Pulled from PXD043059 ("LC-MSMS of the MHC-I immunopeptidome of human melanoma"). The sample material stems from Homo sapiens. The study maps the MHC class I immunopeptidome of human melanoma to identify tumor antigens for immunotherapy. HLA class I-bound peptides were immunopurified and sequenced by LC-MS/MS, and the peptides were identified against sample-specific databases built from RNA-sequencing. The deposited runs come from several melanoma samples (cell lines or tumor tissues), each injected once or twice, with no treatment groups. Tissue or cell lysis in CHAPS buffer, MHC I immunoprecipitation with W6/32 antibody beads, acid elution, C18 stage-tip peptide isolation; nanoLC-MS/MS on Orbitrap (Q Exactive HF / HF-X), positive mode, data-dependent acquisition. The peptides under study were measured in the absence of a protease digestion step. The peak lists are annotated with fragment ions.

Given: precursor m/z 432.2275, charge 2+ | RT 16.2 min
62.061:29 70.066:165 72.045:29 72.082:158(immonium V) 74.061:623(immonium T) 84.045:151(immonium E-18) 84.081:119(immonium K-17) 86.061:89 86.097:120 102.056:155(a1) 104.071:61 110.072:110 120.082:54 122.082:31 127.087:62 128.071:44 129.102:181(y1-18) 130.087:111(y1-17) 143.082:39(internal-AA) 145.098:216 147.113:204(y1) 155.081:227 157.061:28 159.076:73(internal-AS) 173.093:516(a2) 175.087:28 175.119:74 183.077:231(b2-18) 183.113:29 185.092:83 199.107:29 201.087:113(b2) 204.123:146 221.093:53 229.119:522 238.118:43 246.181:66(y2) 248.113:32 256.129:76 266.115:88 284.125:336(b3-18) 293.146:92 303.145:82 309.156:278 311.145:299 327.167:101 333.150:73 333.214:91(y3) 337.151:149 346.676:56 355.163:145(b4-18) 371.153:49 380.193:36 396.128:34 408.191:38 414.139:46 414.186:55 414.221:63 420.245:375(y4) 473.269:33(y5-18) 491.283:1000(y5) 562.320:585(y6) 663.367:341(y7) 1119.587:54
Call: EATAASSVK
Reliability: 99%
Elemental formula: C35H62N10O15
Calculated mass: 862.4396 Da
Mass error: +1.0 ppm
Matched intensity: 59%
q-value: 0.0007
Stretches of unproven order: E1-A2